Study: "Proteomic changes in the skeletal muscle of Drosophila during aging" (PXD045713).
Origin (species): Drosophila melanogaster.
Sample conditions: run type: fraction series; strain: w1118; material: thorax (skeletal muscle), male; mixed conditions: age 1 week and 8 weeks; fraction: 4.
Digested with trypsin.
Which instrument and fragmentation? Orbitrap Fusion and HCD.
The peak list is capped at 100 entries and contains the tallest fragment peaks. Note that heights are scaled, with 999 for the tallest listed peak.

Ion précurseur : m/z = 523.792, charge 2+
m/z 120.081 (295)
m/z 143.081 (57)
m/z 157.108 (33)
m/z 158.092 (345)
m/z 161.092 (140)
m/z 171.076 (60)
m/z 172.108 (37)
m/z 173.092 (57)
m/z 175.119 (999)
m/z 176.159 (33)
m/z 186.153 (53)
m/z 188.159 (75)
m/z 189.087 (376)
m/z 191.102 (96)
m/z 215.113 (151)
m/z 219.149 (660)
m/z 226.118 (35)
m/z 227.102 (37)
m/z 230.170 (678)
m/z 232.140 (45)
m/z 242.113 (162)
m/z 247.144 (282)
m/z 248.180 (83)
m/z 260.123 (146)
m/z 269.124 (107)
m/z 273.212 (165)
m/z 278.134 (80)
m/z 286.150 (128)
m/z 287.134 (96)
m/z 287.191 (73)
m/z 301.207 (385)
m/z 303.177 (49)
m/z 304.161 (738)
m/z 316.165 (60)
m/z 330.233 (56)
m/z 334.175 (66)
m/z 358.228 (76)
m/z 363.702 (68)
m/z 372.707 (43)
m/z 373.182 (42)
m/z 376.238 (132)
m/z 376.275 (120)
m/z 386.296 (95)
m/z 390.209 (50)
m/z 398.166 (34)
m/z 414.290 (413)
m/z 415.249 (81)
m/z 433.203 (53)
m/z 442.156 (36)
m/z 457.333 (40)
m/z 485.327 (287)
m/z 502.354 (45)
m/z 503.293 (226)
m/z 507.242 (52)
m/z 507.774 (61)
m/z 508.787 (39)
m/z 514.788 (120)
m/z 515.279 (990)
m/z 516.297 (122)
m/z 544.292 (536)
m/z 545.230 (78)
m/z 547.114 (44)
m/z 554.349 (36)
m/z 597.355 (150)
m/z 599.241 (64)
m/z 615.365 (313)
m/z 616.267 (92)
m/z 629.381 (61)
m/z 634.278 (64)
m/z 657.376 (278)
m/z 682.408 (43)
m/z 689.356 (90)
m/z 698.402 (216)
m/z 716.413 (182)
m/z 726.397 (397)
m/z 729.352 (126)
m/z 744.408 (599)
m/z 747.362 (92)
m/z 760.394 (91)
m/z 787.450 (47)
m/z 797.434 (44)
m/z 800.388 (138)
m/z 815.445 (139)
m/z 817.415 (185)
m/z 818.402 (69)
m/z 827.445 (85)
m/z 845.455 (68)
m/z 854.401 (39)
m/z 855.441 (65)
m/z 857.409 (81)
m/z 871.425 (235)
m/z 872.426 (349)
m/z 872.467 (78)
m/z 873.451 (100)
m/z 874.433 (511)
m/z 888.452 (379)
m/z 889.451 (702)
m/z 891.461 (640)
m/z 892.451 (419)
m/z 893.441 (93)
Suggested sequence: [+229.1629]-GAGELSAGR
Match probability: 99%
Modifications: a TMT 6/10/11-plex tag on the N-terminus
Monoisotopic mass: 1045.5719 Da
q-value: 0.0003
Measured neutral mass: 1045.569 Da
Assigned peaks: 157.108 = y1-H2O, 158.092 = y1-NH3, 175.119 = y1, 215.113 = y2-NH3, 230.170 = tag ion, 232.140 = y2, 286.150 = y3-NH3, 287.191 = b1, 303.177 = y3, 330.233 = a2, 358.228 = b2, 373.182 = y4-NH3, 390.209 = y4, 415.249 = b3, 503.293 = y5, 514.788 = precursor-H2O^2, 515.279 = precursor-NH3^2, 516.297 = a4, 544.292 = b4, 629.381 = a5, 657.376 = b5, 689.356 = y7, 716.413 = a6, 726.397 = b6-H2O, 744.408 = b6, 760.394 = y8, 787.450 = a7, 797.434 = b7-H2O, 815.445 = b7, 872.467 = b8